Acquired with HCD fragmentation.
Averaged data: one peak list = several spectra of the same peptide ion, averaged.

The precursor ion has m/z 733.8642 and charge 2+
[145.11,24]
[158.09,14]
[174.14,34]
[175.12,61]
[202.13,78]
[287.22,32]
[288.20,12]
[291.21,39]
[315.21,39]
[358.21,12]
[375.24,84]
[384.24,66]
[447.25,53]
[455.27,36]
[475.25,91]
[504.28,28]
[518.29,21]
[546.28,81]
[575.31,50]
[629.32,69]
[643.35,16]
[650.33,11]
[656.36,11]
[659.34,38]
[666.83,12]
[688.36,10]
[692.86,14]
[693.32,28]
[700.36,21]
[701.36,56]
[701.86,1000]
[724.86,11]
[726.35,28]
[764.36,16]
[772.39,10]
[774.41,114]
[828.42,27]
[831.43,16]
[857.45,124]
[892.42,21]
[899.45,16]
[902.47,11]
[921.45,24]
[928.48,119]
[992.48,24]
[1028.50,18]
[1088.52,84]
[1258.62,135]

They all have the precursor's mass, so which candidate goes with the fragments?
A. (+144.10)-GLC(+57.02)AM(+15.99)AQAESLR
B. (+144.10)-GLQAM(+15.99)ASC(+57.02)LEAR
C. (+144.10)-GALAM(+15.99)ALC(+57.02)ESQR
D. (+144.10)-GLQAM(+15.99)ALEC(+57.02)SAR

Option A, (+144.10)-GLC(+57.02)AM(+15.99)AQAESLR. Matched b and y ions per candidate: 15 for A, 3 for B, 2 for C and 3 for D.

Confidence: 99%
Matched peaks:
- y1, 175.12
- y2, 288.20
- y3, 375.24
- y4, 504.28
- y5, 575.31
- y7, 774.41
- y8, 921.45
- y9, 992.48
- b1, 202.13
- b2, 315.21
- b3, 475.25
- b4, 546.28
- b5, 693.32
- b6, 764.36
- b7, 892.42
- y1-NH3, 158.09
- y3-NH3, 358.21
- y8-CH4SO, 857.45
- y9-CH4SO, 928.48
- y10-CH4SO, 1088.52
- b5-CH4SO, 629.32
- b6-CH4SO, 700.36
- b7-CH4SO, 828.42
- b8-CH4SO, 899.45
- b9-CH4SO, 1028.50
- a1, 174.14
- a2, 287.22
- a3, 447.25
- a4, 518.29
- p-CH4SO^2+, 701.86
- p-H2O^2+, 724.86
- intact tag, 145.11